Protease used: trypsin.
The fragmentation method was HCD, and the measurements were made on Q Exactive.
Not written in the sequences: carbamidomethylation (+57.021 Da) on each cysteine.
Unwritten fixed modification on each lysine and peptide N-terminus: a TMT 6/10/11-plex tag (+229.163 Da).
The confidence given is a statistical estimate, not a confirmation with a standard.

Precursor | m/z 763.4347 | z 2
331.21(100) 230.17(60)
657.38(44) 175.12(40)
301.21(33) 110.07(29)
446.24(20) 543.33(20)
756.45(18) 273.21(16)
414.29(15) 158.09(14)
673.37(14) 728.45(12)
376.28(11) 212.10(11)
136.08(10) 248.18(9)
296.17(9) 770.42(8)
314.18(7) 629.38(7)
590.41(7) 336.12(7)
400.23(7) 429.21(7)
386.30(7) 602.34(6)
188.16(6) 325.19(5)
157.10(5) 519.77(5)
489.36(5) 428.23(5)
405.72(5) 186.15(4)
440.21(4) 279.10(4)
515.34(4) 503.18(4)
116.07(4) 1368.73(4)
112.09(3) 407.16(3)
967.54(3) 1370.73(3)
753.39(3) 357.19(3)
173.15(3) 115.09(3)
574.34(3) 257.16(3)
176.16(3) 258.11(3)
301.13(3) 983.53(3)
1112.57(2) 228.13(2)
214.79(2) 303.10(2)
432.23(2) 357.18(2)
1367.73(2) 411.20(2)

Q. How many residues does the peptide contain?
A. The peptide is 12 residues long.

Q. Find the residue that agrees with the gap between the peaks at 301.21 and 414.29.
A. The distance between the peaks is 113.08, which fits the residue mass of leucine or isoleucine (L/I), 113.08.

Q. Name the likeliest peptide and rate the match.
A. AIENVPNLN(deam)GVR
Reliability: confident

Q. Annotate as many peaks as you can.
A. 175.12 is y(1), 331.21 is y(3), 446.24 is y(4), 770.42 is y(7), 983.53 is y(9), 1112.57 is y(10), 301.21 is b(1), 414.29 is b(2), 543.33 is b(3), 657.38 is b(4), 756.45 is b(5), 967.54 is b(7), 158.09 is y(1)-NH3, 257.16 is y(2)-NH3, 314.18 is y(3)-NH3, 428.23 is y(4)-H2O, 429.21 is y(4)-NH3, 753.39 is y(7)-NH3, 273.21 is a(1), 386.30 is a(2), 515.34 is a(3), 629.38 is a(4), 728.45 is a(5), 157.10 is GV internal, 212.10 is PN internal, 228.13 is NL internal, 325.19 is PNL internal, 357.18 is IEN internal, 440.21 is ENVP internal, 112.09 is imm. R-NH3, 230.17 is tag ion

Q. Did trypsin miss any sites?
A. No site was missed.

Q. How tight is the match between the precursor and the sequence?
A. Calculation gives m/z 763.4304, hence an error of +5.6 ppm.

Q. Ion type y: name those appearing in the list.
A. y1, y3, y4, y7, y9 and y10.